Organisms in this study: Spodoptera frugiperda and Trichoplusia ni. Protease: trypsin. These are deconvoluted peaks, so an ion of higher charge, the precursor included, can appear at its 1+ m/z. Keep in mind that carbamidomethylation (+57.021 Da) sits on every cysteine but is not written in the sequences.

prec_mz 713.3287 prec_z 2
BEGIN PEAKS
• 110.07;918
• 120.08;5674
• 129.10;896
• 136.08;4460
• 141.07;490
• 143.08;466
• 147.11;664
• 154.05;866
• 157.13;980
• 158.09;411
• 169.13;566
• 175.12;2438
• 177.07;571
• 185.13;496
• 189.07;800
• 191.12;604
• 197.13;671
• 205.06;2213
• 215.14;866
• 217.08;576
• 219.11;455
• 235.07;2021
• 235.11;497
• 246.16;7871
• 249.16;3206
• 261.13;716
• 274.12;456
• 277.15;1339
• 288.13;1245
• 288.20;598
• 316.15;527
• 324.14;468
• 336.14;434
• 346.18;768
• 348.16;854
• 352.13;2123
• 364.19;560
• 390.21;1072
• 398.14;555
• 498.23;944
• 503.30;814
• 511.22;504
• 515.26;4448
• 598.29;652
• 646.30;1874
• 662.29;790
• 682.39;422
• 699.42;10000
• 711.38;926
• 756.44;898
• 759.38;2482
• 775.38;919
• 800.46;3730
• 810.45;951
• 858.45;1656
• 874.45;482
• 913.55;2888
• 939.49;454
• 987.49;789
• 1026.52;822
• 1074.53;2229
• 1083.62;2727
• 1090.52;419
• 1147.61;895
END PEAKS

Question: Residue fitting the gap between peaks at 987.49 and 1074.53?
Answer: For a gap of 87.04, the match is serine (S), with residue mass 87.03.

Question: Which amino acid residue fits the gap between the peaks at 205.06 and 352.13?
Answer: The peaks are 147.07 apart, matching phenylalanine (F) with residue mass 147.07.

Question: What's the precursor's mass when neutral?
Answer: Applying (m/z − 1.00728) × 2 yields 1424.643 Da.

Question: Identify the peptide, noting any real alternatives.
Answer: M(+15.99)GFSEVIMPGDAR (confidence 99%)

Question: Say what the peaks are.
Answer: 175.12 = y1 | 246.16 = y2 | 515.26 = y5 | 646.30 = y6 | 759.38 = y7 | 858.45 = y8 | 987.49 = y9 | 1074.53 = y10 | 205.06 = b2 | 352.13 = b3 | 158.09 = y1-NH3 | 498.23 = y5-NH3 | 141.07 = b2-CH4SO | 288.13 = b3-CH4SO | 177.07 = a2 | 324.14 = a3 | 316.15 = SEV internal | 120.08 = immonium F

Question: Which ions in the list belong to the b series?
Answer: b2 and b3.

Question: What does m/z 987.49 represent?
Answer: The peak at m/z 987.49 belongs to y9, i.e. the last 9 residues (EVIMPGDAR), charge 1+.